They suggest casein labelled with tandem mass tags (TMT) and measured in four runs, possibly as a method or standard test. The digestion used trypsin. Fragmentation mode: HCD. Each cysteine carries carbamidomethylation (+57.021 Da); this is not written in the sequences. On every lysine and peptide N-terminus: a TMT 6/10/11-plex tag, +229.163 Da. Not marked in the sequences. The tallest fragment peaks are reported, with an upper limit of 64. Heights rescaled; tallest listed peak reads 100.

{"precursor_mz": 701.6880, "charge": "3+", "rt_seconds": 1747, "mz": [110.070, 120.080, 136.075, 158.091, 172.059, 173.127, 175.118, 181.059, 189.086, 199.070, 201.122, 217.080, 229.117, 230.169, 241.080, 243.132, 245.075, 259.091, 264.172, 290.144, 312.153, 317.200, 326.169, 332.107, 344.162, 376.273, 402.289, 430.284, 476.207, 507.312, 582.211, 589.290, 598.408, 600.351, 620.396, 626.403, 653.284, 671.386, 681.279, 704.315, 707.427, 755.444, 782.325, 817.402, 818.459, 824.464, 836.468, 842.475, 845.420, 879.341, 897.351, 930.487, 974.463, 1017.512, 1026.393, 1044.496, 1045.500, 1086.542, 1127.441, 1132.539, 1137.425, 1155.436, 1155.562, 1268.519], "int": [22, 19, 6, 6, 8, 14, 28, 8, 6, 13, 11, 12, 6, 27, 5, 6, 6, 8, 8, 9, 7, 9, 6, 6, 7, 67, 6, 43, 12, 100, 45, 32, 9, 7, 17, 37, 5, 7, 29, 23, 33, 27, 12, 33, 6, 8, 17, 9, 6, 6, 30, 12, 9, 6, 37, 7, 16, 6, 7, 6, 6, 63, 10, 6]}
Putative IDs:
1. SLPVESEDSLIDLGEDR [99%]
Mods: only the fixed ones | Molecular formula: C86[13C]4H148N21[15N]O35 | Monoisotopic mass: 2102.0582 Da | Intensity explained: 34% | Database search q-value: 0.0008 | Measured neutral mass: 2102.042 Da | Order not shown by the fragments: P3-V4, G14-E15
Fragment annotation:
y1+	175.118
y2+	290.144
y4+	476.207
y5+	589.290
y6+	704.315
y7+	817.402
y8+	930.487
y9+	1017.512
y10+	1132.539
b1+	317.200
b2+	430.284
b4+	626.403
b5+	755.444
b6+	842.475
b8+	1086.542
y1-NH3+	158.091
b6-H2O+	824.464
b9-H2O+	1155.562
a2+	402.289
a4+	598.408
internal PVE	326.169
internal SED	332.107
whole tag	230.169